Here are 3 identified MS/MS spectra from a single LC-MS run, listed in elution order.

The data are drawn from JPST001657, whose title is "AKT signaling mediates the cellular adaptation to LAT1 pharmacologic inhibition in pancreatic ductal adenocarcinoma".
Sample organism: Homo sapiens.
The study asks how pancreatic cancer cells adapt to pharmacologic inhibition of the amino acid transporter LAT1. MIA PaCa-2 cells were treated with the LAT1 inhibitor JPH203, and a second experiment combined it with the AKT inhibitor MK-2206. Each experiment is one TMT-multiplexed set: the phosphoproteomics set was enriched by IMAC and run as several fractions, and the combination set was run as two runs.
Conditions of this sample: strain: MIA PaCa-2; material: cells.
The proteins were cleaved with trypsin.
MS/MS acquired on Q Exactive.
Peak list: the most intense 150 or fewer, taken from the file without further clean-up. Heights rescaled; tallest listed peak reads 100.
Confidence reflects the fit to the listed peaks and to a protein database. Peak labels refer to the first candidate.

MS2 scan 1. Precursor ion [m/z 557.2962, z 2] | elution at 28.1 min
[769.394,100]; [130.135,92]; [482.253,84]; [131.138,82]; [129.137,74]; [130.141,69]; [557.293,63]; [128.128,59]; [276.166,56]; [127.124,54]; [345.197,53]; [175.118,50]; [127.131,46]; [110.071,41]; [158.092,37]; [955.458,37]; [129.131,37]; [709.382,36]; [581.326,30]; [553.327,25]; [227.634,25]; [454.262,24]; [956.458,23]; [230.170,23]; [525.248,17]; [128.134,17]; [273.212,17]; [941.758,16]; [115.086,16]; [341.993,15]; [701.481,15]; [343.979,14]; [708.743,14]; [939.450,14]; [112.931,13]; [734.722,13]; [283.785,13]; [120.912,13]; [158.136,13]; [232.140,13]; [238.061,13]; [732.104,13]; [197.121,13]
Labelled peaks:
175.118  y1 +R
276.166  y2 +T
769.394  y6
345.197  b1 +[TMT6plex]-D
482.253  b2 +H
581.326  b3 +V
709.382  b4 +Q
158.092  y1-NH3
454.262  a2
553.327  a3
557.293  precursor^2
110.071  immonium H
230.170  tag ion
127.124  tag reporter
127.131  tag reporter
128.128  tag reporter
128.134  tag reporter
129.131  tag reporter
129.137  tag reporter
130.135  tag reporter
130.141  tag reporter
131.138  tag reporter
Best hit: [TMT6plex]-DHVQETR
Posterior probability: 95%
Bonds covered: 6 of 6
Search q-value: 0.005
Order taken from the database: none

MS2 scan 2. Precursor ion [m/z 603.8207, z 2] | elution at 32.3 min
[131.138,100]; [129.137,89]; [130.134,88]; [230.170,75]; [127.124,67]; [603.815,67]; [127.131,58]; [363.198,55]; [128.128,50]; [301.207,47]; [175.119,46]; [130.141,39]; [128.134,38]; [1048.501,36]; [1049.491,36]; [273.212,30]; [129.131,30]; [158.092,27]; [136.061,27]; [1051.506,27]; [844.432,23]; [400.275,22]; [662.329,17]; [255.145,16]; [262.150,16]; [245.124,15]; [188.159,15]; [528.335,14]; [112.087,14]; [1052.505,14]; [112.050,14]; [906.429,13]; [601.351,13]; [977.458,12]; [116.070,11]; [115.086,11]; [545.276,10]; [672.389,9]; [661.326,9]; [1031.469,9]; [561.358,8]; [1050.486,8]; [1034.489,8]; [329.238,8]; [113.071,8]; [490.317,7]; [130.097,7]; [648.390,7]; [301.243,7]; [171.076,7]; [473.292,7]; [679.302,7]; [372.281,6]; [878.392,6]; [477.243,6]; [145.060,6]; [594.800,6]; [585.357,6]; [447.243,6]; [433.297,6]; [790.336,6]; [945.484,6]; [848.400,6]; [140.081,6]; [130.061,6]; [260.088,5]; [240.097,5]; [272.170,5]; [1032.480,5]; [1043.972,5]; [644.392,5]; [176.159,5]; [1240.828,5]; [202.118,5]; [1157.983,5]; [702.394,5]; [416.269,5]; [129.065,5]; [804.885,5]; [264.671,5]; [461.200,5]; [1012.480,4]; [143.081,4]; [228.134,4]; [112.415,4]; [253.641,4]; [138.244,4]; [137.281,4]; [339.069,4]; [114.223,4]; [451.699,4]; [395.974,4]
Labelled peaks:
175.119  y1 +R
262.150  y2 +S
363.198  y3 +T
679.302  y7
906.429  y9 +VQ
301.207  b1 +[TMT6plex]-A
400.275  b2 +V
528.335  b3 +Q
585.357  b4 +G
672.389  b5 +S
844.432  b7 +GD
945.484  b8 +T
158.092  y1-NH3
245.124  y2-NH3
461.200  y4-NH3
790.336  y8-NH3
273.212  a1
372.281  a2
644.392  a5
603.815  precursor^2
260.088  int SGD
112.087  immonium R-NH3
230.170  tag ion
127.124  tag reporter
127.131  tag reporter
128.128  tag reporter
128.134  tag reporter
129.131  tag reporter
129.137  tag reporter
130.134  tag reporter
130.141  tag reporter
131.138  tag reporter
Best hit: [TMT6plex]-AVQGSGDTSR
Posterior probability: 90%
Bonds covered: 8 of 9
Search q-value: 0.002
Order taken from the database: G6-D7

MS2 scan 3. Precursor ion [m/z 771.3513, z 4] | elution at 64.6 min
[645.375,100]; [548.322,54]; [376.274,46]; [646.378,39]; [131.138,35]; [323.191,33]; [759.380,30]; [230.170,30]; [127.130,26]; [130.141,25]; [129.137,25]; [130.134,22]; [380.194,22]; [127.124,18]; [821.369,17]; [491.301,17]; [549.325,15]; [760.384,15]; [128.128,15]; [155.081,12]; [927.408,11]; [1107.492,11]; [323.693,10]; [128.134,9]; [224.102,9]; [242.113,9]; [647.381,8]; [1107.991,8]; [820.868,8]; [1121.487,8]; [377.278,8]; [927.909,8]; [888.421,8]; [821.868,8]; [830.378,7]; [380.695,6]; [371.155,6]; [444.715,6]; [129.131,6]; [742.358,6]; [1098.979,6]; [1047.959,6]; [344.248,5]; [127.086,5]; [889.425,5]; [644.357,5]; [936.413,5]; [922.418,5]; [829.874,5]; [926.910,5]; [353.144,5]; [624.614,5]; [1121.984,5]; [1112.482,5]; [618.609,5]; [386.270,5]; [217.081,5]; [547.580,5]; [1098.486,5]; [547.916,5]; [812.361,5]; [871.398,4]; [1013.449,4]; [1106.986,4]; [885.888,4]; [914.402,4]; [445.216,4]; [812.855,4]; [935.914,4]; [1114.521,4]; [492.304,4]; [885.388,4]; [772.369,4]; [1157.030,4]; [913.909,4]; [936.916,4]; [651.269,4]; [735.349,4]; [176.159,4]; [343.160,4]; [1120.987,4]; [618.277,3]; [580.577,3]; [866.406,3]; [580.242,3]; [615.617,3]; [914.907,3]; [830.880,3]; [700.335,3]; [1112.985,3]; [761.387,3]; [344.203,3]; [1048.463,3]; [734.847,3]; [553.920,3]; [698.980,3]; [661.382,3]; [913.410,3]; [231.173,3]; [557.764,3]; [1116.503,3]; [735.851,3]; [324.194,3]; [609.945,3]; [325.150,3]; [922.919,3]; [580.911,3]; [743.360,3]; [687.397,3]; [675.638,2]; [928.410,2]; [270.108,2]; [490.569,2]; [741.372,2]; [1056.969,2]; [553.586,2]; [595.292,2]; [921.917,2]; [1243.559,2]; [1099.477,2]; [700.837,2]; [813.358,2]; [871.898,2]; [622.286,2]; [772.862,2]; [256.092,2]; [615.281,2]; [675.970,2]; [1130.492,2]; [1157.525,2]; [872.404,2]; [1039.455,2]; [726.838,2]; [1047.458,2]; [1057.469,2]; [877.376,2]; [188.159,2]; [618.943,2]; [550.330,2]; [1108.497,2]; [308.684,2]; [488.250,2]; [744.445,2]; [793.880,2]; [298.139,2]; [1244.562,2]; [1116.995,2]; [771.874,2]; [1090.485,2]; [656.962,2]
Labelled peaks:
376.274  y1 +K[TMT6plex]
491.301  y2 +D
548.322  y3 +G
645.375  y4 +P
323.191  y4^2
744.445  y5 +V
656.962  y16^3
386.270  b1 +[TMT6plex]-R
644.357  b3 +EE
759.380  b4 +D
380.194  b4^2
888.421  b5 +E
444.715  b5^2
1114.521  b7 +PE
557.764  b7^2
1243.559  b8 +E
622.286  b8^2
700.335  b9^2 +R
580.242  b12^3 +S[Phospho]GD
741.372  b4-H2O
742.358  b4-NH3
871.398  b5-NH3
734.847  b10-H3PO4^2
820.868  b12-H3PO4^2
885.388  b13-H3PO4^2
935.914  b14-H3PO4^2
1120.987  b18-H3PO4^2
127.086  int PG-CO
155.081  int PG
217.081  int SE
224.102  int PGS-H2O
242.113  int PGS
270.108  int PGD
343.160  int TPGS
371.155  int PGSE
230.170  tag ion
127.124  tag reporter
127.130  tag reporter
128.128  tag reporter
128.134  tag reporter
129.131  tag reporter
129.137  tag reporter
130.134  tag reporter
130.141  tag reporter
131.138  tag reporter
231.173  tag ion M+1
323.693  y4^2 M+1
324.194  y4^2 M+2
377.278  y1 M+1
380.695  b4^2 M+1
445.216  b5^2 M+1
492.304  y2 M+1
549.325  y3 M+1
550.330  y3 M+2
580.577  b12^3 M+1
580.911  b12^3 M+2
646.378  y4 M+1
647.381  y4 M+2
700.837  b9^2 M+1
735.349  b10-H3PO4^2 M+1
735.851  b10-H3PO4^2 M+2
743.360  b4-NH3 M+1
760.384  b4 M+1
761.387  b4 M+2
872.404  b5-NH3 M+1
885.888  b13-H3PO4^2 M+1
889.425  b5 M+1
936.413  b14-H3PO4^2 M+1
936.916  b14-H3PO4^2 M+2
1121.487  b18-H3PO4^2 M+1
1121.984  b18-H3PO4^2 M+2
1244.562  b8 M+1
Best hit: [TMT6plex]-REEDEPEERS[Phospho]GDETPGSEVPGDK[TMT6plex]
Posterior probability: 85%
Other contenders: [TMT6plex]-REEDEPEERSGDET[Phospho]PGSEVPGDK[TMT6plex] (10%)
The fragments leave the site open.
Bonds covered: 13 of 22
Order taken from the database: P6-E7, S10-D12, E13-E18